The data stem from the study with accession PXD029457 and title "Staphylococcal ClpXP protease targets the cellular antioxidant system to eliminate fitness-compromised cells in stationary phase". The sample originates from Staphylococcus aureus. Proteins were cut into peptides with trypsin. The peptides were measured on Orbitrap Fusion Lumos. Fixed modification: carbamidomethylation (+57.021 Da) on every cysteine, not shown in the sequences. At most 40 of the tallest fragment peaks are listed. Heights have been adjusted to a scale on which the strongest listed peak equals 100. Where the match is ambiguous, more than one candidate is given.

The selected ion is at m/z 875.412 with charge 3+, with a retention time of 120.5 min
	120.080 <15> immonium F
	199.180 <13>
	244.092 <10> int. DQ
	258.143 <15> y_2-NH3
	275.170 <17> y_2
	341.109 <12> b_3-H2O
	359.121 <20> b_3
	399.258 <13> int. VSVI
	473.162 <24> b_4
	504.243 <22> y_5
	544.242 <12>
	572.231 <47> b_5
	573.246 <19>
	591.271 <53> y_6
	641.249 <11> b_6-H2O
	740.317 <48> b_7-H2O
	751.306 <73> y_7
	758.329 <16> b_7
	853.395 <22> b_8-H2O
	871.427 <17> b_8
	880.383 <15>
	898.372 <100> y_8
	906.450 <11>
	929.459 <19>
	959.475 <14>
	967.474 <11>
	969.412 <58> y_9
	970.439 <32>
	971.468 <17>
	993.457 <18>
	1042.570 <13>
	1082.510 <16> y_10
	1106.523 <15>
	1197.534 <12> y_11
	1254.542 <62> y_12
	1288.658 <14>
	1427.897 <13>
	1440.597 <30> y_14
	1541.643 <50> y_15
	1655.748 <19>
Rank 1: DDQNVSVIVLTGEGDLAFCSGGDQK (confidence 99%)
Monoisotopic mass: 2623.2072 Da
Explained intensity: 75%
Bond coverage: 16 of 24
Organism: Staphylococcus aureus
Precursor neutral mass: 2623.214 Da
Order taken from the database: D1-Q3, S6-V7, V9-L10, G12-E13, G21-D23, Q24-K25